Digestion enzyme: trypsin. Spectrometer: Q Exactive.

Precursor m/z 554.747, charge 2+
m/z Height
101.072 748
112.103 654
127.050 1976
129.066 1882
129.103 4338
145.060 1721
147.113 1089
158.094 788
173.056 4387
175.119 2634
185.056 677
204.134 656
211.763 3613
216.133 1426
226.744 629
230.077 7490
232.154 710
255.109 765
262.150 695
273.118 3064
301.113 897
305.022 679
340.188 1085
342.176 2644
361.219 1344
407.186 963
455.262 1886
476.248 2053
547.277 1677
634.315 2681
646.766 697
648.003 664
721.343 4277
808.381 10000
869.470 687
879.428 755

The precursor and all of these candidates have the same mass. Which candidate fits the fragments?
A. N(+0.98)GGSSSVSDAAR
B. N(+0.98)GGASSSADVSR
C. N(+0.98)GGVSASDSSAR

B fits best. Per candidate, the matched b and y ions number 4 for A, 12 for B and 4 for C.

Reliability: 0.98
What each peak is:
* 175.12 = y1
* 262.15 = y2
* 361.22 = y3
* 476.25 = y4
* 547.28 = y5
* 634.32 = y6
* 721.34 = y7
* 808.38 = y8
* 879.43 = y9
* 173.06 = b2
* 230.08 = b3
* 301.11 = b4
* 158.09 = y1-NH3
* 145.06 = a2
* 273.12 = a4
* 101.07 = int GA-CO
* 129.07 = int GA